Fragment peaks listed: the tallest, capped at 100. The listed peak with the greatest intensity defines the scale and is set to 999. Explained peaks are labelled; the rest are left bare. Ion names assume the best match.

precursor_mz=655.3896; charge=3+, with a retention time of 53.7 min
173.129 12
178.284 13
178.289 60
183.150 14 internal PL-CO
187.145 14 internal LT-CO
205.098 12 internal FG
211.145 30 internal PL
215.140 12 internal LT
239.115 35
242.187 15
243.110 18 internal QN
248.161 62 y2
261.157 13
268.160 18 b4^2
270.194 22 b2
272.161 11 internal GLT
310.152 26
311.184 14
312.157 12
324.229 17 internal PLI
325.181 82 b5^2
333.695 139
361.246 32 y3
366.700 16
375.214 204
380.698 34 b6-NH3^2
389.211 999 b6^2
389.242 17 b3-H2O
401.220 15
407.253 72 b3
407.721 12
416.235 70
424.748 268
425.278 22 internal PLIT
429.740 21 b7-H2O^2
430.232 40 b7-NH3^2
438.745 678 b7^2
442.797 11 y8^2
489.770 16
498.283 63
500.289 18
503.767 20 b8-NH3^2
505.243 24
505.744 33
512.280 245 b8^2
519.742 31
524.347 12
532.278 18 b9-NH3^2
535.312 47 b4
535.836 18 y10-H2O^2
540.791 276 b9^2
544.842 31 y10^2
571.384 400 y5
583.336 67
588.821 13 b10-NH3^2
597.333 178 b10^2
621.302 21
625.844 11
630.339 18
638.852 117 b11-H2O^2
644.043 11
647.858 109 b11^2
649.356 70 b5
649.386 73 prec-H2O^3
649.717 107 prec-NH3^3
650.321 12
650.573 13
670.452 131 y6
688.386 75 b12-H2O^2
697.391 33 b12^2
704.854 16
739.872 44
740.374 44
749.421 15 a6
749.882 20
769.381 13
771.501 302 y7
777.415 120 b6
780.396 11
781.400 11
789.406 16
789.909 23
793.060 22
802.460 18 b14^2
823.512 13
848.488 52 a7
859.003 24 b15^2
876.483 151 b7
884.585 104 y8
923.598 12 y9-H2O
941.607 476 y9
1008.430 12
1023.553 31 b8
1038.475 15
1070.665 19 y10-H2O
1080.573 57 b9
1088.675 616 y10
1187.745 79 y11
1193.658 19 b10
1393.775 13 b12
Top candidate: RLHQNQVFGLTVPLITK - confident
PTMs: none | Molecular formula: C90H150N26O23 | Theoretical neutral mass: 1963.1367 Da | Precursor mass error: +5.2 ppm | Stretches of unproven order: R1-L2, P13-L14, T16-K17

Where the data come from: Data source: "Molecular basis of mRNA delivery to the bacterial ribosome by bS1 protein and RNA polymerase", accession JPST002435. Sample origin: Escherichia coli. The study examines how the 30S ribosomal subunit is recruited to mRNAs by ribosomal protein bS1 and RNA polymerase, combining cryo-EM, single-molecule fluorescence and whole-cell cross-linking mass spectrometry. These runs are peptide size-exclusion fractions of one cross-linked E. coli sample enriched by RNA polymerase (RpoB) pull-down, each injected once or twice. The sample: fraction: peptide SEC fraction 8. Peptides were generated by digestion with trypsin. Fragment spectra were generated by HCD and measured on Orbitrap Fusion Lumos.